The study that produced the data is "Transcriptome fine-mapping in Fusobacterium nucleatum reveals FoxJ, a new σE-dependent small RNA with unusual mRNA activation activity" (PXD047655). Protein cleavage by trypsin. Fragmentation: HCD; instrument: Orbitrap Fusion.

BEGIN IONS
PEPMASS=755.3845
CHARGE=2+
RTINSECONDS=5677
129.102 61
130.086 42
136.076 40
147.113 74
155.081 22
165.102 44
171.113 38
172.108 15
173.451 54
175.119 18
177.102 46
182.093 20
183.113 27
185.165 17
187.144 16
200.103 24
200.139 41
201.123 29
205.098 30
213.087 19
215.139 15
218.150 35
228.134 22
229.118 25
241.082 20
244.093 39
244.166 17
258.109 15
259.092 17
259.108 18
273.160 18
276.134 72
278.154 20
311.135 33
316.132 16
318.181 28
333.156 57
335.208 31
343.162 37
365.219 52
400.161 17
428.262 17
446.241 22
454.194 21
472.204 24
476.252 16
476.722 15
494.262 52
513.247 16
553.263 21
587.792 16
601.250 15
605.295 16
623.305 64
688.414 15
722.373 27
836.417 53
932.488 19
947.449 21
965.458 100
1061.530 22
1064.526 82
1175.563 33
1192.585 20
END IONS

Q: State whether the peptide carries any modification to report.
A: No, none to report.

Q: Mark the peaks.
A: 147.113: y1 +K, 218.150: y2 +A, 365.219: y3 +F, 494.262: y4 +E, 623.305: y5 +E, 722.373: y6 +V, 836.417: y7 +N, 965.458: y8 +E, 1064.526: y9 +V, 1192.585: y10 +Q, 171.113: b2 +IG, 318.181: b3 +F, 446.241: b4 +Q, 129.102: y1-H2O, 130.086: y1-NH3, 200.139: y2-H2O, 201.123: y2-NH3, 476.252: y4-H2O, 605.295: y5-H2O, 947.449: y8-H2O, 1175.563: y10-NH3, 587.792: y10-H2O^2+, 177.102: int. GF-CO, 205.098: int. GF, 228.134: int. QV, 229.118: int. VE, 241.082: int. EE-H2O, 244.093: int. EN, 259.092: int. EE, 276.134: int. FQ, 333.156: int. GFQ, 343.162: int. VEN, 472.204: int. ENVE

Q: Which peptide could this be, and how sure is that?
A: IGFQVENVEEFAK (99%)

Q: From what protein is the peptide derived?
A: tRNA (guanine-N(7)-)-methyltransferase (trmB, D5RF90), residues 358 to 370.

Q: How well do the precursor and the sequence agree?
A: Calculation gives m/z 755.3828, hence an error of +2.2 ppm.

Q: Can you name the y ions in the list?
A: y1, y2, y3, y4, y5, y6, y7, y8, y9 and y10.